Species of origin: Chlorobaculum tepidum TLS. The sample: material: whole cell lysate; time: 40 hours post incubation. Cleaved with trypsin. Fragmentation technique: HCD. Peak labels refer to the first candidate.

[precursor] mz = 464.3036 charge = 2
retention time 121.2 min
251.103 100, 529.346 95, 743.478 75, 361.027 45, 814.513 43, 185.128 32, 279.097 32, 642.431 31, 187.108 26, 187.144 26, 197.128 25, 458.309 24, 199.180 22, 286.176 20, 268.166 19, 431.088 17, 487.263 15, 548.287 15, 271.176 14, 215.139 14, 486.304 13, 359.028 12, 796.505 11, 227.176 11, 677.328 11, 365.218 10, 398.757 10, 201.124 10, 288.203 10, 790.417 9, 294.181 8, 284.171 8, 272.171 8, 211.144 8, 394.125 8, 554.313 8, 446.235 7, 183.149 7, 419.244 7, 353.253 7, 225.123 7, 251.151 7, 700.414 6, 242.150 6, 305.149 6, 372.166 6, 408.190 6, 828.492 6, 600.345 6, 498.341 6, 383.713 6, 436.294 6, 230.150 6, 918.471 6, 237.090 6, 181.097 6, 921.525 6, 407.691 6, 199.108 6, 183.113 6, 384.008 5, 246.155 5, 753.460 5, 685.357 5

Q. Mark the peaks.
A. 288.203 y2; 458.309 y4; 529.346 y5; 642.431 y6; 743.478 y7; 814.513 y8; 185.128 b2; 286.176 b3; 271.176 y2-NH3; 796.505 y8-H2O; 398.757 y8-H2O(2+); 268.166 b3-H2O; 242.150 AAV internal

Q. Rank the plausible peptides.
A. IATLAAVLR
Conf.: 0.99
Probably co-isolated: PTKFQLEEMLR, 3+, precursor 464.58. Ions: 199.108 b2; 419.244 y3; 548.287 y4; 677.328 y5; 790.417 y6; 918.471 y7